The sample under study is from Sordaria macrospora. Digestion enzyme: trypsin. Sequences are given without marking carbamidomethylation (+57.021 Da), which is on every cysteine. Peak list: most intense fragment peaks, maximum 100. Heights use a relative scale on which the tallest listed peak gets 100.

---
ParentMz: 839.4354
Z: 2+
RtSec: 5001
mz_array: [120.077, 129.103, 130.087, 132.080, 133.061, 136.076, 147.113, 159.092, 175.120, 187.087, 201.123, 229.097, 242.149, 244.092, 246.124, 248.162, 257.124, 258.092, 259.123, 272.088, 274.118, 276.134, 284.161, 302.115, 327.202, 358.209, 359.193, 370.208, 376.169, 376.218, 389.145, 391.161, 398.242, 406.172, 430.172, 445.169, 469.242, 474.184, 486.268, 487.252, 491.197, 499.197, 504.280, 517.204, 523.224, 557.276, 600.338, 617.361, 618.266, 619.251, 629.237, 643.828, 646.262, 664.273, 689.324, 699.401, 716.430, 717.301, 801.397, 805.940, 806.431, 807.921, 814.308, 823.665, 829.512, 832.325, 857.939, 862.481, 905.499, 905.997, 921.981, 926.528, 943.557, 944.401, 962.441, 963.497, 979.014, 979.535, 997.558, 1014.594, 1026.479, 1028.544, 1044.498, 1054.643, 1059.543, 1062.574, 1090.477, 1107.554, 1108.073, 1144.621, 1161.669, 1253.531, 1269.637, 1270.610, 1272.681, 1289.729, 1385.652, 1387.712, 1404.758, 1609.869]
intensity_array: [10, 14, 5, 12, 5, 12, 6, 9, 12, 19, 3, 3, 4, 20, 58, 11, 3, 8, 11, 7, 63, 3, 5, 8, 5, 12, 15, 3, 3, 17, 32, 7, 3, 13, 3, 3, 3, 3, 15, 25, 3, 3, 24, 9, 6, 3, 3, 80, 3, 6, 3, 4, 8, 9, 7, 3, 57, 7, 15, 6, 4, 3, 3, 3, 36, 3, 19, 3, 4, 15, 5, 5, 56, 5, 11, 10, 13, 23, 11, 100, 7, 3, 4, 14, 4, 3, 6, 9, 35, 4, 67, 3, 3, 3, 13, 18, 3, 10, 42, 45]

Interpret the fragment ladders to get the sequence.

The neutral mass is 1676.856 Da for the 2+ precursor at m/z 839.4354.

y series, read from the C-terminus, beginning at water plus a proton (19.018):
y1 147.113: +128.095 = K
y2 248.162: +101.049 = T
y3 376.218: +128.056 = Q
y4 504.280: +128.062 = Q
y5 617.361: +113.081 = L/I
y6 716.430: +99.069 = V
y7 829.512: +113.082 = L/I
y8 943.557: +114.045 = N
y9 1014.594: +71.037 = A
y10 1161.669: +147.075 = F
y11 1289.729: +128.060 = Q
y12 1404.758: +115.029 = D
From: last y ion; to: whole peptide (MH+); difference: 273.11 = possibly C(+57.02) + L/I, or S + W (order not shown)

For the b series, read from the N-terminus and start from a proton (1.007):
b2 274.118: +273.111 = possibly C(+57.02) + L/I, or S + W (order not shown)
b3 389.145: +115.027 = D
b4 517.204: +128.059 = Q
b5 664.273: +147.069 = F
b? 962.441: +298.168 = a stretch that the mass alone does not identify

Sequence with mass gaps: [273.111]DQFANLVLQQTK. L is written for L/I.

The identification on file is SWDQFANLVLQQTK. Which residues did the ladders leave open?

273.111 Da is SW, whose residues add up to 273.111.
Its calculated mass is 1676.852 Da, and the precursor gives 1676.856.

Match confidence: 99%
Interpreted peaks:
129.103,y1-H2O
130.087,y1-NH3
147.113,y1
159.092,Imm-W
242.149,internal LQ
244.092,internal DQ
246.124,a2
248.162,y2
257.124,internal QQ
274.118,b2
276.134,internal QF
302.115,internal WD
327.202,internal NLV
358.209,y3-H2O
359.193,y3-NH3
370.208,internal LQQ
376.218,y3
389.145,b3
391.161,internal DQF
398.242,internal ANLV
430.172,internal WDQ
486.268,y4-H2O
487.252,y4-NH3
499.197,b4-H2O
504.280,y4
517.204,b4
600.338,y5-NH3
617.361,y5
646.262,b5-H2O
664.273,b5
699.401,y6-NH3
716.430,y6
717.301,b6-H2O
829.512,y7
832.325,b7-NH3
926.528,y8-NH3
943.557,y8
962.441,b8
997.558,y9-NH3
1014.594,y9
1161.669,y10
1272.681,y11-NH3
1289.729,y11
1387.712,y12-NH3
1404.758,y12